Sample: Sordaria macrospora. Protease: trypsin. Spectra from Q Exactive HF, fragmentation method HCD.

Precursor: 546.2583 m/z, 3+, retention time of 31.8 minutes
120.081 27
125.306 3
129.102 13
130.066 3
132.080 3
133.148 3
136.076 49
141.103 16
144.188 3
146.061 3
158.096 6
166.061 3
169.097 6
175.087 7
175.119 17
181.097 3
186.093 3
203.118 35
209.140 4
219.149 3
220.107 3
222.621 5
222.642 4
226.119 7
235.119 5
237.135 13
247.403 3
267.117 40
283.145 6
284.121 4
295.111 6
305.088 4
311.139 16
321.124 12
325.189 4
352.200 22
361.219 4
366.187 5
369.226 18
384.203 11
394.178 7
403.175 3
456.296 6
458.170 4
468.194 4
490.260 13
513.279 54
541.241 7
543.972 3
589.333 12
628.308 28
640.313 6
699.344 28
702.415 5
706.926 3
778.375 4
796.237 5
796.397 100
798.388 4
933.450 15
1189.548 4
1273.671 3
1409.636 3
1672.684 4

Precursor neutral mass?
1635.753 Da, i.e. (m/z − 1.00728) × 3.

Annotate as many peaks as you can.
[(175.119, "y1 +R"), (369.226, "y3 +PP"), (513.279, "y5 +GS"), (628.308, "y6 +D"), (699.344, "y7 +A"), (796.397, "y8 +P"), (933.450, "y9 +H"), (295.111, "b2 +M(ox)F"), (158.096, "y1-NH3"), (352.200, "y3-NH3"), (394.178, "b3-CH4SO"), (640.313, "b5-CH4SO"), (267.117, "a2"), (141.103, "internal PA-CO"), (169.097, "internal PA"), (209.140, "internal VH-CO"), (235.119, "internal HP"), (237.135, "internal VH"), (283.145, "internal FY-CO"), (311.139, "internal FY"), (384.203, "internal FVH"), (120.081, "immonium F"), (136.076, "immonium Y")]

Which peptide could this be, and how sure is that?
M(ox)FYFVHPADGSPPR (99%)

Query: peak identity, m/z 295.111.
The ion b2 gives the peak at m/z 295.111; it corresponds to the first 2 residues (MF), charge 1+.